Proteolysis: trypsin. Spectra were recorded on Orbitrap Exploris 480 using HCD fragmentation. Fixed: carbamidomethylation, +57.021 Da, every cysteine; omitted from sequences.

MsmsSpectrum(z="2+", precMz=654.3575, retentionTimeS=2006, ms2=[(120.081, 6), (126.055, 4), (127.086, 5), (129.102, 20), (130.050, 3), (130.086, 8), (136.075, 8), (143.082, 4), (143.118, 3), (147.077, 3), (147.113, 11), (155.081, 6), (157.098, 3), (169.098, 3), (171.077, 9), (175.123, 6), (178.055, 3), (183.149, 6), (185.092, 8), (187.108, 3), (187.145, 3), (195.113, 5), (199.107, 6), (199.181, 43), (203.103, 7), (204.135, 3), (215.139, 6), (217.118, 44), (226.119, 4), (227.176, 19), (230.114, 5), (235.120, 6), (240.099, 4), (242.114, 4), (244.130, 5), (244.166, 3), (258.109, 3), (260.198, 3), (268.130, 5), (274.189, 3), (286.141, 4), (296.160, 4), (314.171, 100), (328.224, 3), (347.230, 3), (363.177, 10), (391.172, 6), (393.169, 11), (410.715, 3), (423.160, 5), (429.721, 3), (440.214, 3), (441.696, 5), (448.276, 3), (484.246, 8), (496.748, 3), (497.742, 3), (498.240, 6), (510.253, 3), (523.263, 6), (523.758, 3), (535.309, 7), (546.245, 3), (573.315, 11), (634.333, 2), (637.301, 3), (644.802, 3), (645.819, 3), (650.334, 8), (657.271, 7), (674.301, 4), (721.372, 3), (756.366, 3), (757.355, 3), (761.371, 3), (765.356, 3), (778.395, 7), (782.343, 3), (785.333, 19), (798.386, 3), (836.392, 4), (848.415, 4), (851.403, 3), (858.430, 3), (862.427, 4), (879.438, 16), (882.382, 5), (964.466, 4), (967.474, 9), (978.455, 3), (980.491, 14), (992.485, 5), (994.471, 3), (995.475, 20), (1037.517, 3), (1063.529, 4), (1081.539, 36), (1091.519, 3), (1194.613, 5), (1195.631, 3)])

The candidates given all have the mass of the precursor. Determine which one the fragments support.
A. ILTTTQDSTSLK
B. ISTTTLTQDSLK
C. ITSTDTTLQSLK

Answer: A

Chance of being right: 99%
Peaks accounted for: {"147.113": "y1", "260.198": "y2", "347.230": "y3", "448.276": "y4", "535.309": "y5", "650.334": "y6", "778.395": "y7", "879.438": "y8", "980.491": "y9", "1081.539": "y10", "1194.613": "y11", "227.176": "b2", "328.224": "b3", "129.102": "y1-H2O", "130.086": "y1-NH3", "761.371": "y7-NH3", "1063.529": "y10-H2O", "199.181": "a2"}